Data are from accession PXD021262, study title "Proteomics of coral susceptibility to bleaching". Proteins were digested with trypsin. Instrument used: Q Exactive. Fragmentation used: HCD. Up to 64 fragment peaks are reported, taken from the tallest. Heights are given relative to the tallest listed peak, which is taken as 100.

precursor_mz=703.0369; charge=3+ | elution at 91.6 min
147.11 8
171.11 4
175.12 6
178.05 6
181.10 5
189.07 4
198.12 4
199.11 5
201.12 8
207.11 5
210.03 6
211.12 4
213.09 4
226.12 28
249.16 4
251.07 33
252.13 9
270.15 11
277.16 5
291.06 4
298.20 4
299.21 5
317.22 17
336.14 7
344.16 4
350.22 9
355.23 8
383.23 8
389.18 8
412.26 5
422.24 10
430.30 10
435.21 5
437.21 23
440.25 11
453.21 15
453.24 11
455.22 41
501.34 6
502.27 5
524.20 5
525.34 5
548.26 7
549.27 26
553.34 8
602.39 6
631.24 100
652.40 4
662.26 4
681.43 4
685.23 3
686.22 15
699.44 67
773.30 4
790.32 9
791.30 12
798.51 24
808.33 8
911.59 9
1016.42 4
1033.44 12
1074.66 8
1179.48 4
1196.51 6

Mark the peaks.
y1: 147.11
b2: 189.07
internal PTA-H2O: 252.13
internal PTA: 270.15
y3: 317.22
b3: 336.14
internal AGNT: 344.16
y7^2: 350.22
internal AIGI: 355.23
internal PTAI: 383.23
internal PQY: 389.18
y4: 430.30
internal PTAIG: 440.25
y5: 501.34
internal PQYI: 502.27
internal PTAIGI: 553.34
y6: 602.39
b7-NH3: 662.26
y7-H2O: 681.43
y7: 699.44
b8-H2O: 790.32
b8-NH3: 791.30
y8: 798.51
b8: 808.33
y9: 911.59
b10-NH3: 1016.42
b10: 1033.44
y10: 1074.66
b11-NH3: 1179.48
b11: 1196.51

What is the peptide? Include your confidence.
MGFAGNTEPQYIVPTAIGIK
Posterior probability: 99%

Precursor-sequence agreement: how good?
The error is +3.3 ppm relative to the theoretical m/z of 703.0346.